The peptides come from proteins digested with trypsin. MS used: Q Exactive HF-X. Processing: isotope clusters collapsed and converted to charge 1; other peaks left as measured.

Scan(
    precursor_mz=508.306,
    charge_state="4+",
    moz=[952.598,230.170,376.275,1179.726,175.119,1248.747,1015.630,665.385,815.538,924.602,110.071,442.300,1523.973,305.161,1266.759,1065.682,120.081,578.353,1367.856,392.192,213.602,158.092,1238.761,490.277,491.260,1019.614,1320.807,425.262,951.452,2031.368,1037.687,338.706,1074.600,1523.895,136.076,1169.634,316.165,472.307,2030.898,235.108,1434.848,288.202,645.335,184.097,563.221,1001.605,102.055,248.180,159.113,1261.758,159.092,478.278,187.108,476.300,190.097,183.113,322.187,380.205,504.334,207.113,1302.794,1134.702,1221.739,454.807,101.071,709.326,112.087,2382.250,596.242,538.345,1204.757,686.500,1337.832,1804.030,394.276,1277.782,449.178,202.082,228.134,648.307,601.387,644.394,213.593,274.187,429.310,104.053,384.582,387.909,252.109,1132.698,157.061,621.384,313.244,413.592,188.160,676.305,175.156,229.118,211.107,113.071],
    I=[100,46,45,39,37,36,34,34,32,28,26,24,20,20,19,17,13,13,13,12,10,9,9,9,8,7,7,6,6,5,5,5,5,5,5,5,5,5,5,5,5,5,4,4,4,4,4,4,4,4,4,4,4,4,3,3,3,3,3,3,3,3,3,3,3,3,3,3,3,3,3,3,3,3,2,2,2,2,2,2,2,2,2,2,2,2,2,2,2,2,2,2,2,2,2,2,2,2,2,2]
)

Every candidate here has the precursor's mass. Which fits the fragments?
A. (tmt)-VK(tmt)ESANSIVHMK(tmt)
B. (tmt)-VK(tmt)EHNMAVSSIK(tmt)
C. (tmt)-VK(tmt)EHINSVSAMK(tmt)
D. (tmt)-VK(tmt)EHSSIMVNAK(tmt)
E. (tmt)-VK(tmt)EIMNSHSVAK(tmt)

Chosen: C ((tmt)-VK(tmt)EHINSVSAMK(tmt)). b and y ions matched in the spectrum: 5 for A, 4 for B, 10 for C, 4 for D and 3 for E.

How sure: 0.99
Marked peaks: 376.275 is y1, 578.353 is y3, 665.385 is y4, 686.500 is b2, 815.538 is b3, 952.598 is b4, 1065.682 is b5, 1179.726 is b6, 1266.759 is b7, 1523.895 is b10, 1248.747 is b7-H2O, 1434.848 is b9-H2O, 924.602 is a4, 1037.687 is a5, 1238.761 is a7, 159.113 is int(SV-CO), 187.108 is int(SV), 202.082 is int(NS), 228.134 is int(IN), 102.055 is imm. E, 104.053 is imm. M, 110.071 is imm. H, 230.170 is whole tag